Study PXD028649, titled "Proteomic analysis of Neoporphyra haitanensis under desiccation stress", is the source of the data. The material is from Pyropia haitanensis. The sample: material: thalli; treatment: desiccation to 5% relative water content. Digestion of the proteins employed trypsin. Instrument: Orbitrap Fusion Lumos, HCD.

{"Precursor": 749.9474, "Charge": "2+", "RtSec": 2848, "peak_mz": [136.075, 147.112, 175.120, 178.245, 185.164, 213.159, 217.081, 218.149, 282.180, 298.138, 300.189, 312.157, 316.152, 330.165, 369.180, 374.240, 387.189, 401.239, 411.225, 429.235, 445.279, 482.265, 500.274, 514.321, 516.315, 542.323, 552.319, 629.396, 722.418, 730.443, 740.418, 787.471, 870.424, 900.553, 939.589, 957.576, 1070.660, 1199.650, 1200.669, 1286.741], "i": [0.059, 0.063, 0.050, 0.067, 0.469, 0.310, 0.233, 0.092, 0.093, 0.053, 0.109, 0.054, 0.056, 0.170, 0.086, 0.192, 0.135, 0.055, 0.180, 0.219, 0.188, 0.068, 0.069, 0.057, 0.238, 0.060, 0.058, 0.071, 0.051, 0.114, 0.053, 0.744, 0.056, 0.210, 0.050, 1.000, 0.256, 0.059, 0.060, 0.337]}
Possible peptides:
  LVSEIGIGTIAAGVAK - 99%
Mods: none
Calculated mass: 1497.8766 Da
Matched intensity: 88%
Backbone bonds with an ion: 13 of 15
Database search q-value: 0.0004
Precursor neutral mass: 1497.880 Da
Annotated peaks: y1 at 147.11; y2 at 218.15; y4 at 374.24; y5 at 445.28; y6 at 516.32; y7 at 629.40; y8 at 730.44; y9 at 787.47; y10 at 900.55; y11 at 957.58; y12 at 1070.66; y14 at 1286.74; b2 at 213.16; b3 at 300.19; b4 at 429.24; b5 at 542.32; b3-H2O at 282.18; b4-H2O at 411.23; a2 at 185.16; a4 at 401.24; a5 at 514.32; internal SE at 217.08; internal VSE-H2O at 298.14; internal SEI-H2O at 312.16; internal VSE at 316.15; internal SEI at 330.17; internal SEIG at 387.19